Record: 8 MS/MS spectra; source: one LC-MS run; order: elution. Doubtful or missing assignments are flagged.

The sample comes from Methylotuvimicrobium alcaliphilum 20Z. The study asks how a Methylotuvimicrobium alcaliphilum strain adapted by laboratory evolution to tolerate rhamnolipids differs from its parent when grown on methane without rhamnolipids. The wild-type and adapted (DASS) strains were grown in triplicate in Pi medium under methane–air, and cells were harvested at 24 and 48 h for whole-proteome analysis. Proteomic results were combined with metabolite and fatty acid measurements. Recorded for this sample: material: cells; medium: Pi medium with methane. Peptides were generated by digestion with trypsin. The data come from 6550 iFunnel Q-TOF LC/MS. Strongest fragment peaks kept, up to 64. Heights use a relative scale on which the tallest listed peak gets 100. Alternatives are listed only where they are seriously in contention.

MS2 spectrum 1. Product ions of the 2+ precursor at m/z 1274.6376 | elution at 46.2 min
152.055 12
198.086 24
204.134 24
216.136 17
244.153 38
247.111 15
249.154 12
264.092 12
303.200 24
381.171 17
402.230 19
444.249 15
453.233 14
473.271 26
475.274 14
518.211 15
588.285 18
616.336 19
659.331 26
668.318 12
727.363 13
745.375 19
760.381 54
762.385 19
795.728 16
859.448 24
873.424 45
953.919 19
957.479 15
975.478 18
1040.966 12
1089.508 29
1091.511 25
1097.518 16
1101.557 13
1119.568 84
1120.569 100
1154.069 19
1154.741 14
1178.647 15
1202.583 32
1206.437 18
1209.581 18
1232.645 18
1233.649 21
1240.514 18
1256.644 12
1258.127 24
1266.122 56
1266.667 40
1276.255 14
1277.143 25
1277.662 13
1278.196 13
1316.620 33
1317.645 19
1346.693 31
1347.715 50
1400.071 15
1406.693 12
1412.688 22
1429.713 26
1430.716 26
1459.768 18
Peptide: IELSSSQQTDINLPYVTADATGPK (confidence 90%)
Mods: none
Chemical formula: C110H178N28O41
Calculated mass: 2547.2704 Da
Precursor error: -3.8 ppm
Order taken from the database: I1-Q7, T9-D10, P14-Y15, A18-D19, T21-K24
Peaks accounted for:
y4: 402.23
y5: 473.27
y7: 659.33
b7-H2O: 727.36
b7: 745.38
y8: 760.38
y9: 859.45
b8: 873.42
y18-H2O^2: 957.48
b10: 1089.51
y11-H2O: 1101.56
y11: 1119.57
y11+i: 1120.57
b11: 1202.58
y23-NH3^2: 1209.58
y12: 1232.65
y12+i: 1233.65
precursor-NH3^2: 1266.12
b12: 1316.62
y13: 1346.69
b13-NH3: 1412.69
b13: 1429.71
b13+i: 1430.72
y14: 1459.77

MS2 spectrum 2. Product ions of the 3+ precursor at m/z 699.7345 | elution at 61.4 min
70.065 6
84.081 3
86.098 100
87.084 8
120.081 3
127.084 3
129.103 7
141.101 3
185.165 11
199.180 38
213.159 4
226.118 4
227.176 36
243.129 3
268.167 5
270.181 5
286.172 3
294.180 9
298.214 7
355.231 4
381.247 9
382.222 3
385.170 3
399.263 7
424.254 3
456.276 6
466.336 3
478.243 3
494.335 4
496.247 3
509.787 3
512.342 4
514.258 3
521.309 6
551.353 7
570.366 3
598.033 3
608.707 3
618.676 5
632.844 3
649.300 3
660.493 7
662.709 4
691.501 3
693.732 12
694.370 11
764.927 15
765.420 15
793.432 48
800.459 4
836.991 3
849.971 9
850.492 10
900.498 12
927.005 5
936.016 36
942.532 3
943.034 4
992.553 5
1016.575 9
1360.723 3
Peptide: ILATLGPATDKPGVLENLFK (confidence 99%)
Mods: none
Chemical formula: C97H161N23O28
Calculated mass: 2096.1881 Da
Precursor error: -3.1 ppm
Order taken from the database: P7-A8, T9-K11, P12-V14, L15-E16, N17-L18, F19-K20
Peaks accounted for:
imm P: 70.07
imm K-NH3: 84.08
imm L/I: 86.10
imm F: 120.08
y1-H2O: 129.10
int VL-CO: 185.17
a2: 199.18
int VL: 213.16
int GPA: 226.12
b2: 227.18
int LGP: 268.17
int GVL: 270.18
y2: 294.18
b3: 298.21
b4-H2O: 381.25
y6^2: 382.22
int PATD: 385.17
b4: 399.26
b5-H2O: 494.34
b5: 512.34
y4: 521.31
b6-H2O: 551.35
precursor-H2O^3: 693.73
y14^2: 764.93
y15^2: 793.43
y16^2: 849.97
y17^2: 900.50
y18-H2O^2: 927.01
y18^2: 936.02
y19^2: 992.55
y9: 1016.58
y12: 1360.72

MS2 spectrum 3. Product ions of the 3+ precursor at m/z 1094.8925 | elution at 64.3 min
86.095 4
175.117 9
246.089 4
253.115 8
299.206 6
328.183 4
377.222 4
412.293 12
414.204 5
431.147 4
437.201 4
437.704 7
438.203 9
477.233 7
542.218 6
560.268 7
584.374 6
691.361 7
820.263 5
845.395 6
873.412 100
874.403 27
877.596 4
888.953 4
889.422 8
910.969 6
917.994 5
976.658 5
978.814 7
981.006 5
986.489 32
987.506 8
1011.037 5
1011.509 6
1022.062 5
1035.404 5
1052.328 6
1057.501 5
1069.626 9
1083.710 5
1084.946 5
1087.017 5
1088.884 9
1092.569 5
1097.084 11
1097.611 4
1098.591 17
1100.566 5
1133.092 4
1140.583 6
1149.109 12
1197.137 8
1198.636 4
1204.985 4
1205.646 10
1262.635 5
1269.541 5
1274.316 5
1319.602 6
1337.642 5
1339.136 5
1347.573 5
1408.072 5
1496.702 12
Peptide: KLGIPVVGIVDSNNSPESVDYIIPGNDDSIR (confidence 90%)
Mods: none
Chemical formula: C143H232N38O50
Calculated mass: 3281.6780 Da
Precursor error: -6.8 ppm
Order taken from the database: K1-G3, P5-I9, D11-D20, P24-I30
Peaks accounted for:
imm L/I: 86.10
y1: 175.12
b3: 299.21
b4: 412.29
y8^2: 437.20
y8: 873.41
b9: 877.60
b10: 976.66
y9: 986.49
b20^2: 1011.04
precursor-H2O^3: 1088.88
b21^2: 1092.57
b22-NH3^2: 1140.58
b22^2: 1149.11
b23-NH3^2: 1197.14
b23^2: 1205.65
y11: 1262.64

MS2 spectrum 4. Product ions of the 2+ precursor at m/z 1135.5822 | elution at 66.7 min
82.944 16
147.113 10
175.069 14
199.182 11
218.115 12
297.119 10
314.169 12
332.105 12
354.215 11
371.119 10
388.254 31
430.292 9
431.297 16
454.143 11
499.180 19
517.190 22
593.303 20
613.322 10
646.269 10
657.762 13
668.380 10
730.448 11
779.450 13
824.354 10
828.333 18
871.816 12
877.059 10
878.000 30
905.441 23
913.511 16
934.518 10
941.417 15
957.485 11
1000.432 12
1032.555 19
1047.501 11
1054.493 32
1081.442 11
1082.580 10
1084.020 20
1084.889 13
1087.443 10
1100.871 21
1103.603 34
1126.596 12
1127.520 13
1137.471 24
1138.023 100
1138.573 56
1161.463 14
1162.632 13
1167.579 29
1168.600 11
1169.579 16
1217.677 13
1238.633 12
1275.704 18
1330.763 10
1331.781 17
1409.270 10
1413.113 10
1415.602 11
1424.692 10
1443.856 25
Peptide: DSEGQPDVILIATGSEVELAVK (confidence 90%)
Mods: none
Chemical formula: C98H164N24O37
Calculated mass: 2269.1689 Da
Precursor error: -8.4 ppm
Order taken from the database: D1-E3, G4-Q5, P6-V8, T13-V21
Peaks accounted for:
y1: 147.11
a2: 175.07
int ELA: 314.17
b3: 332.11
b4-H2O: 371.12
b5-H2O: 499.18
b5: 517.19
b8: 828.33
y9-H2O: 913.51
b9: 941.42
y10: 1032.56
b10: 1054.49
y11: 1103.60
precursor-H2O^2: 1126.60
b11: 1167.58
b12: 1238.63

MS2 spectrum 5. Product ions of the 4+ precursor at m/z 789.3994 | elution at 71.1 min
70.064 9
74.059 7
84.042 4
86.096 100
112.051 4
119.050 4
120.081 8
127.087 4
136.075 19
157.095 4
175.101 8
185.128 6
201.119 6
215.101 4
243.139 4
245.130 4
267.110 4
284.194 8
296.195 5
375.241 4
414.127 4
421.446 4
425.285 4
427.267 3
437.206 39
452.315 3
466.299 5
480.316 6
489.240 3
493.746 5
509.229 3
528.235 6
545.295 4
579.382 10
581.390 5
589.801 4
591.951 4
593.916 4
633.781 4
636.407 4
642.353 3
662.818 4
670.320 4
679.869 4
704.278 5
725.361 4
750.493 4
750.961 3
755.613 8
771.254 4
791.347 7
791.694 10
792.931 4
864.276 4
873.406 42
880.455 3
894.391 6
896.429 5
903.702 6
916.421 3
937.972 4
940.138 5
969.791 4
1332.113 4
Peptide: LGIPVVGIVDSNNSPESVDYIIPGNDDSIR (confidence 60%)
Peaks accounted for:
imm P: 70.06
imm L/I: 86.10
imm Y: 136.08
int VG: 157.10
int VD: 215.10
b3: 284.19
int PVV: 296.20
y3: 375.24
y8^2: 437.21
int PVVGI: 466.30
b5: 480.32
y9^2: 493.75
b6: 579.38
b7: 636.41
y8: 873.41

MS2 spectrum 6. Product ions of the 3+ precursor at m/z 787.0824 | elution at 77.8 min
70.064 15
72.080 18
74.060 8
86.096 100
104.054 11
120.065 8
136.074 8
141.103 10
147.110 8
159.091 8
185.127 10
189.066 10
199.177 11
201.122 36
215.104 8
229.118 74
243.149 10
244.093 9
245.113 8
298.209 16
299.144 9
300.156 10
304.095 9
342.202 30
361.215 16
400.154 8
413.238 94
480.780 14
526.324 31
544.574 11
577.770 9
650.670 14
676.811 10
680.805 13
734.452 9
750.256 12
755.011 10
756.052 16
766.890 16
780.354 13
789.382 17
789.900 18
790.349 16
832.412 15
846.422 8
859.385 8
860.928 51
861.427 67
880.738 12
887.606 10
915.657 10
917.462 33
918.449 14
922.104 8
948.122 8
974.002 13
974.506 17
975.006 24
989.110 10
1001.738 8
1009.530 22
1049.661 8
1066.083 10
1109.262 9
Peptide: DIIAILGMDELSEEDKLIVSR (confidence 90%)
Mods: none
Chemical formula: C102H175N25O36S
Calculated mass: 2358.2352 Da
Precursor error: -4.2 ppm
Order taken from the database: D1-I2, D9-I18, V19-R21
Peaks accounted for:
imm V: 72.08
imm L/I: 86.10
imm M: 104.05
int IA: 185.13
a2: 201.12
b2: 229.12
int IIA: 298.21
int GMD: 304.10
b3: 342.20
y3: 361.22
b4: 413.24
b5: 526.32
y13^2: 766.89
y14^2: 832.41
y15^2: 860.93
y15^2+i: 861.43
y16^2: 917.46
y17^2: 974.00
y17^2+i: 974.51
y17^2+2i: 975.01
y18^2: 1009.53
y19^2: 1066.08

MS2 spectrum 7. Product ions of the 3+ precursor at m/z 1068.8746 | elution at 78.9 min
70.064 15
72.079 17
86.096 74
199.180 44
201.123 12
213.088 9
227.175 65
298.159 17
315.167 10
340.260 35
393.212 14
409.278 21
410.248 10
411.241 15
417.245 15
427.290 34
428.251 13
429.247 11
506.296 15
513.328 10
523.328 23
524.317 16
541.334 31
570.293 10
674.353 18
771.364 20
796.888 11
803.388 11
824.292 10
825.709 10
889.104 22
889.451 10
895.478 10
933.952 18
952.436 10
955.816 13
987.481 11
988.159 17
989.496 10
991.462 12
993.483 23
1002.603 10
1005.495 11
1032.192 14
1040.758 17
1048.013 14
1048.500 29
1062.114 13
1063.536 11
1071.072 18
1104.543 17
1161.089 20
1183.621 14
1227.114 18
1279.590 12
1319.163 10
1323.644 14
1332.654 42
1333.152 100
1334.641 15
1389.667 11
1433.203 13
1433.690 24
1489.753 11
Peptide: LLLSNPDMLLLDEPTNHLDAESVAWLER (confidence 90%)
Mods: none
Chemical formula: C142H226N36O46S
Calculated mass: 3203.6173 Da
Precursor error: -4.8 ppm
Order taken from the database: P6-M8, E13-A20, E21-V23, A24-W25, L26-R28
Peaks accounted for:
imm P: 70.06
imm V: 72.08
imm L/I: 86.10
a2: 199.18
int LS: 201.12
int PD: 213.09
b2: 227.18
int LSN: 315.17
b3: 340.26
b4-H2O: 409.28
y3: 417.25
b4: 427.29
int LLSN: 428.25
b5-H2O: 523.33
b5-NH3: 524.32
b5: 541.33
int PDMLL: 570.29
y5: 674.35
y16^2: 933.95
y8: 989.50
y17^2: 991.46
y26^3: 993.48
y18^2: 1048.01
y19^2: 1104.54
y20^2: 1161.09
y23-H2O^2: 1323.64
y23^2: 1332.65
y23^2+i: 1333.15
y24^2: 1389.67
y25^2: 1433.20
y26^2: 1489.75

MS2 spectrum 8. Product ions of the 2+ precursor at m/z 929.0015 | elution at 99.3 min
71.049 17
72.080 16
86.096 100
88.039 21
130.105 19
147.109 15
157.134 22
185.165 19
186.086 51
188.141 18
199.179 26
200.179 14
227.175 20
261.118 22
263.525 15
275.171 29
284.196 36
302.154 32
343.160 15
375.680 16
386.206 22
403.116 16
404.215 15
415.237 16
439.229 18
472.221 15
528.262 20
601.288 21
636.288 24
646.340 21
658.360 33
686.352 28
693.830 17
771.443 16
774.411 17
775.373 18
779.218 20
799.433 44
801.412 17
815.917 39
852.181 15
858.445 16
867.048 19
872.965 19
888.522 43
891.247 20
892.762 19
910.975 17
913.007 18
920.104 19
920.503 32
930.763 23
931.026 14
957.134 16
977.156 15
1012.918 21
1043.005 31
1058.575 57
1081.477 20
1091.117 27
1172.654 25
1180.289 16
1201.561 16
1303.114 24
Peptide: ILGMGDVLGLIEEIEQK (confidence 99%)
Mods: none
Chemical formula: C82H141N19O27S
Calculated mass: 1855.9965 Da
Precursor error: -4.3 ppm
Order taken from the database: G5-V7, G9-I11, E13-I14, Q16-K17
Peaks accounted for:
imm V: 72.08
imm L/I: 86.10
imm D: 88.04
a2: 199.18
b2: 227.18
y2: 275.17
b3: 284.20
int LGM: 302.15
y3-H2O: 386.21
y3: 404.22
b4: 415.24
y5: 646.34
a7: 658.36
b7: 686.35
a8: 771.44
y6: 775.37
b8: 799.43
y15^2: 815.92
y9: 1058.58